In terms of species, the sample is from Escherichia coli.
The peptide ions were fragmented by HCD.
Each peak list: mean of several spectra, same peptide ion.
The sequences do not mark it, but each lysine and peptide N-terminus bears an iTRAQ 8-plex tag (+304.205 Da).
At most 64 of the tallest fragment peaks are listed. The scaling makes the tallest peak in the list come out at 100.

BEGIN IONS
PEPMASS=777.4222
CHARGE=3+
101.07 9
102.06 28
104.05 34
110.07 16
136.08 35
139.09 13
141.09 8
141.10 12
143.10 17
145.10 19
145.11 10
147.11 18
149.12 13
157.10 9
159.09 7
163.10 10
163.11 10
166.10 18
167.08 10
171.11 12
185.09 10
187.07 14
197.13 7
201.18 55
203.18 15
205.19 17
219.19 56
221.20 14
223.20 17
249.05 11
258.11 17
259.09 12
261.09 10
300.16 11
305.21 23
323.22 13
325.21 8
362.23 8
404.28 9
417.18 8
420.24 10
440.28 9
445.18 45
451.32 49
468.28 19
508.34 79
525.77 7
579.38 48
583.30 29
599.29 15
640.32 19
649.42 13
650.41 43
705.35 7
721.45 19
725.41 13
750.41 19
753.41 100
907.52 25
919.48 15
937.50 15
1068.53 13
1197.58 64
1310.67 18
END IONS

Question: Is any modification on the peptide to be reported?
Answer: Yes, the peptide bears deamidation on N2.

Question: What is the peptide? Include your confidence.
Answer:
1. YN(+0.98)GIPSMEILGEAAAGK: 99%

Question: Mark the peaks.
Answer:
451.32  y1+
508.34  y2+
579.38  y3+
650.41  y4+
721.45  y5+
907.52  y7+
468.28  b1+
583.30  b2+
640.32  b3+
753.41  b4+
937.50  b6+
1068.53  b7+
1197.58  b8+
1310.67  b9+
919.48  b6-H2O+
440.28  a1+
725.41  a4+
157.10  internal-PS-CO
167.08  internal-PS-H2O
171.11  internal-GI
185.09  internal-PS
187.07  internal-GE
258.11  internal-GEA
261.09  internal-ME
300.16  internal-LGE
445.18  internal-PSME
102.06  Imm-E
104.05  Imm-M
136.08  Imm-Y
305.21  tag ion

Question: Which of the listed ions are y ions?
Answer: y1, y2, y3, y4, y5 and y7.

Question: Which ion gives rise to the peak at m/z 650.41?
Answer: That's y4+ at m/z 650.41, in other words the last 4 residues (AAGK), charge 1+.

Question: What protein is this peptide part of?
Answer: Multidrug resistance protein MdtF (mdtF, P37637), residues 817 to 833.